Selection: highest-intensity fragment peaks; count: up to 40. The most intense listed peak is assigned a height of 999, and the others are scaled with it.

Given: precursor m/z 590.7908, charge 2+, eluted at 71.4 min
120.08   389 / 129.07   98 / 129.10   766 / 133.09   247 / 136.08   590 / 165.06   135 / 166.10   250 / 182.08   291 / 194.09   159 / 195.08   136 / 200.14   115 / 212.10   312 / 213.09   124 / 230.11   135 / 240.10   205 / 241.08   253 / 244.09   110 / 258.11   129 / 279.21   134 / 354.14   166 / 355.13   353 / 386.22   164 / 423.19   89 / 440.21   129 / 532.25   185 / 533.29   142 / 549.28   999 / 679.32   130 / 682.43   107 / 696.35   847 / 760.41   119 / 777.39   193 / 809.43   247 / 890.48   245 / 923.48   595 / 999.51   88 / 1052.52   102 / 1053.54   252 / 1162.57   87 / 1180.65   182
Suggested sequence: QENIFPNRY
Confidence in the match: 99%
PTMs: none
Elemental formula: C53H77N15O16
Precursor mass error: -0.2 ppm
Bonds covered: 6 of 8
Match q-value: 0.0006
Measured neutral mass: 1179.567 Da
Residues whose order the peaks leave open: P6-R8
Assigned peaks:
549.28 y4
696.35 y5
923.48 y7
136.08 Y immonium
120.08 F immonium
355.13 b3-NH3
212.10 internal PN
182.08 y1
241.08 b2-NH3
809.43 y6
240.10 b2-H2O
532.25 y4-NH3
354.14 b3-H2O
230.11 a2
679.32 y5-NH3
258.11 b2
244.09 internal EN
1052.52 y8
999.51 b8

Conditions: Taxon: Homo sapiens. The sample: material: lung tumor tissue; clinical group: non-small cell lung carcinoma; extract: MHC class I immunoprecipitation (W6/32), eluted peptides. The analysis was done without digesting the sample with a protease. For these measurements the instrument was orbitrap.